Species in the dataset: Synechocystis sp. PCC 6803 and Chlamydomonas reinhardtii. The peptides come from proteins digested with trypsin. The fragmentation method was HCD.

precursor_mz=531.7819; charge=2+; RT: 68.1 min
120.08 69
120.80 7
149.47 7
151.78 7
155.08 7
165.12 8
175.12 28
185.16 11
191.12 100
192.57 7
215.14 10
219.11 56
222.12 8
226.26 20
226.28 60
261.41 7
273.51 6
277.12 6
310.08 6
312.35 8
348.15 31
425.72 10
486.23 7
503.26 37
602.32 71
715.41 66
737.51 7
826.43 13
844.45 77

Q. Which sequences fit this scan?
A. {"AFEIVNVDR": "99%"}

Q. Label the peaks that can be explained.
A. 175.12 y1 | 503.26 y4 | 602.32 y5 | 715.41 y6 | 844.45 y7 | 219.11 b2 | 348.15 b3 | 486.23 y4-NH3 | 191.12 a2 | 277.12 int(FE) | 120.08 immonium F

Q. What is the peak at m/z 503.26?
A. The peak at m/z 503.26 is assigned to y4, which represents the last 4 residues (NVDR), charge 1+.

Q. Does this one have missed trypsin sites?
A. None present.

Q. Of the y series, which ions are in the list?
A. y1, y4, y5, y6 and y7.